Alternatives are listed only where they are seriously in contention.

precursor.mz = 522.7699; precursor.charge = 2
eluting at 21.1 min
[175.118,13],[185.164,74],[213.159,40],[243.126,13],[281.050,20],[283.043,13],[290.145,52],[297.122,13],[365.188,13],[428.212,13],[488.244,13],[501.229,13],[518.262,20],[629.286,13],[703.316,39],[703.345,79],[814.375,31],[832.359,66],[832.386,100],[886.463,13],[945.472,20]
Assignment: VLEGQIDDR
P(correct): 0.99
Formula: C43H73N13O17 | Error: +0.5 ppm | Share of listed intensity explained: 68% | Bonds covered: 6 of 8 | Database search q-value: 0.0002 | Protein: Ribosomal RNA small subunit methyltransferase E (rsmE, P0AGL7) | Location: 66-74 | Protein's organism: Escherichia coli | Precursor neutral mass: 1043.525 Da | Order not shown by the fragments: G4-Q5, I6-D7
Labelled peaks: 175.118 -> y1, 290.145 -> y2, 518.262 -> y4, 703.345 -> y6, 832.386 -> y7, 945.472 -> y8, 213.159 -> b2, 501.229 -> y4-NH3, 629.286 -> y5-NH3, 814.375 -> y7-H2O, 185.164 -> a2

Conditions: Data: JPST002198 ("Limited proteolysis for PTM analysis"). For digestion, trypsin was used. Instrument for these spectra: TripleTOF 5600.